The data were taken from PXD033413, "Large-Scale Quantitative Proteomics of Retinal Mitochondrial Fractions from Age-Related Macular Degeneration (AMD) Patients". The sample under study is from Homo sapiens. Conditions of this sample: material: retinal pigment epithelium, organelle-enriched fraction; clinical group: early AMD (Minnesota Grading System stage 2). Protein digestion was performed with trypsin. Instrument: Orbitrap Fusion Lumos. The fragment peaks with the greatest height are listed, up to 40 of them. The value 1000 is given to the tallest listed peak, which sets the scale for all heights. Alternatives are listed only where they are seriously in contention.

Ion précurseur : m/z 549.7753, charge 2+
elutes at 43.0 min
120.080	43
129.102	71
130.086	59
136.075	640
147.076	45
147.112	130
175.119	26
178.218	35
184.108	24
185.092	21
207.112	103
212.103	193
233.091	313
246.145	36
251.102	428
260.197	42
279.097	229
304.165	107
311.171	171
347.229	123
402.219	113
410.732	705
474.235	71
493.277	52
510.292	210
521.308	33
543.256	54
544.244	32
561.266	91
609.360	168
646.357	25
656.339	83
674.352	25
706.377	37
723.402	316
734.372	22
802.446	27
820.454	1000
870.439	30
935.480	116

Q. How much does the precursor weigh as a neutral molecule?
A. 1097.536 Da, i.e. (m/z − 1.00728) × 2.

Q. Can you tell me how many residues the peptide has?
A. Residue count: 9.

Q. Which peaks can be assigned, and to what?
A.
m/z 147.112: y1
m/z 260.197: y2
m/z 347.229: y3
m/z 510.292: y4
m/z 609.360: y5
m/z 723.402: y6
m/z 820.454: y7
m/z 410.732: y7²⁺
m/z 935.480: y8
m/z 279.097: b2
m/z 129.102: y1-H2O
m/z 130.086: y1-NH3
m/z 706.377: y6-NH3
m/z 802.446: y7-H2O
m/z 402.219: y7-NH3²⁺
m/z 251.102: a2
m/z 184.108: internal-PN-CO
m/z 212.103: internal-PN
m/z 311.171: internal-PNV
m/z 474.235: internal-PNVY
m/z 561.266: internal-PNVYS
m/z 674.352: internal-PNVYSI
m/z 136.075: imm. Y

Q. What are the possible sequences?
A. YDPNVYSIK
Confidence: 99%